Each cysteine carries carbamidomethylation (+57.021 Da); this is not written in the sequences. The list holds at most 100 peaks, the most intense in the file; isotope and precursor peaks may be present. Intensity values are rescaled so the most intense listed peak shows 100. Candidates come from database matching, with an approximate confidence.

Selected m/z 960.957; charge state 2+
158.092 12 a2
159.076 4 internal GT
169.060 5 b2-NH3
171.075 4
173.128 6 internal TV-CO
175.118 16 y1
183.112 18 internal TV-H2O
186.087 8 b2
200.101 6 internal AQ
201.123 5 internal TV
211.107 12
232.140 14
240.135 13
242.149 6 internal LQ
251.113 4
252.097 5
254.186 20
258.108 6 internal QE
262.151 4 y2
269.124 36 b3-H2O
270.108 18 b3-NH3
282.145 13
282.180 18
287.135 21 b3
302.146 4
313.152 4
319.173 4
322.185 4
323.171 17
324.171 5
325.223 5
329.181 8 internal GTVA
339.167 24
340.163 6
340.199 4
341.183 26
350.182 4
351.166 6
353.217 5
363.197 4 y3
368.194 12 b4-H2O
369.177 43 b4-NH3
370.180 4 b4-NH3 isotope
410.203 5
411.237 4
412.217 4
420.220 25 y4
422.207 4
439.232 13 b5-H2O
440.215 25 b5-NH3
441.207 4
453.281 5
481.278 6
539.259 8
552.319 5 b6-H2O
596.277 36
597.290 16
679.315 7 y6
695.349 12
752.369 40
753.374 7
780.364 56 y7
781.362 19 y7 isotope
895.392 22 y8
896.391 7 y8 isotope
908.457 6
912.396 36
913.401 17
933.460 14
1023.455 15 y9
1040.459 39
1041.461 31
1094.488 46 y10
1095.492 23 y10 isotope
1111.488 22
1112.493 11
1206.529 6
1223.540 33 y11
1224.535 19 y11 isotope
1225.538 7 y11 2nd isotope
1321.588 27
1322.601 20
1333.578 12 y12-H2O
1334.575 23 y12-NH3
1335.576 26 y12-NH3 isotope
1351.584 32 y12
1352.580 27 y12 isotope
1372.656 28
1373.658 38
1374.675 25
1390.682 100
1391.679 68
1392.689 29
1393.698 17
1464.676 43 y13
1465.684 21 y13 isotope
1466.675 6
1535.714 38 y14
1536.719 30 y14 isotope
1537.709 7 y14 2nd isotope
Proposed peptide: QGTVALQEAQDTMQGTSR
Reliability: secure, 99%
Elemental formula: C76H129N25O31S
Calculated monoisotopic mass: 1919.9007 Da
Intensity explained: 47%
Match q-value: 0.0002
Measured neutral mass: 1919.899 Da
Order not fixed by the main ion series: Q1-G2, M13-Q14

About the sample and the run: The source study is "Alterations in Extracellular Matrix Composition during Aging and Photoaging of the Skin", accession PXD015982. The specimen is from Homo sapiens. Digest: trypsin. Measured on LTQ Orbitrap Velos.